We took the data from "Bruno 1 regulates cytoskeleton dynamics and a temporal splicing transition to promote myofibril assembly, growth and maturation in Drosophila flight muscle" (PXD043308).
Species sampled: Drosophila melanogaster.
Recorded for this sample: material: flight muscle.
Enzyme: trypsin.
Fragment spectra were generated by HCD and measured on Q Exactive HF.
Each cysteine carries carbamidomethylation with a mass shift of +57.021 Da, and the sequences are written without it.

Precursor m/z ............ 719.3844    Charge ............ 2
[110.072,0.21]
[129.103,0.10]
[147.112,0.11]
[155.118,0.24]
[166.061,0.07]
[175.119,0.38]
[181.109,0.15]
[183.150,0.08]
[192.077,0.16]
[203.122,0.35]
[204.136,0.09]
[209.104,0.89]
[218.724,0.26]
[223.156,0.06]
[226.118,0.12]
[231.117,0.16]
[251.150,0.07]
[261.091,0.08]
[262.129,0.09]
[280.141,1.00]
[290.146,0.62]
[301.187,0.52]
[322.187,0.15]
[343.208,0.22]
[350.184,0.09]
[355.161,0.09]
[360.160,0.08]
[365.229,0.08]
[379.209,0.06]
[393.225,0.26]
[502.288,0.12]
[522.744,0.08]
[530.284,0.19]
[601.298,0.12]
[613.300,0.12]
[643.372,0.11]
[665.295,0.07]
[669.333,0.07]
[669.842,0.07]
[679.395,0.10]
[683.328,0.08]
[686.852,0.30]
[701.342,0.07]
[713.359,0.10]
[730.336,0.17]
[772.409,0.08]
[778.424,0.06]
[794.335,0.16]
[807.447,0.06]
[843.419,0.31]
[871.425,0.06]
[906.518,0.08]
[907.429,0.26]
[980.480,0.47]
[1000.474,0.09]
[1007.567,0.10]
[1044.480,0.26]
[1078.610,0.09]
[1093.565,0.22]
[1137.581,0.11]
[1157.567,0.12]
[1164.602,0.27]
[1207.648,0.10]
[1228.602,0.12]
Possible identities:
* VMEATVQHLQPGK - high
Mods: none
Molecular formula: C62H104N18O19S
Mass error: +6.7 ppm
Explained intensity: 22%
Cleavages seen: 10 of 12
Protein's organism: Drosophila melanogaster
Precursor neutral mass: 1436.754 Da
Assigned peaks:
  110.07 immonium H
  129.10 y1-H2O
  147.11 y1
  203.12 a2
  204.14 y2
  231.12 b2
  301.19 y3
  360.16 b3
  379.21 int(QHL)
  613.30 b6-H2O
  669.84 y12 2+
  679.40 y6
  807.45 y7
  906.52 y8
  1007.57 y9
  1078.61 y10
  1137.58 b10
  1207.65 y11
Likely interfering peptide: AHALHIELM[+15.9949]DDR, charge 2, m/z 718.85; its peaks: y1 175.12, b2 209.10, b3 280.14, y2 290.15, b4 393.23, b5 530.28, b6 643.37, y5 665.30, b7 772.41, y6 794.34, y8 1044.48, y9 1157.57, y10 1228.60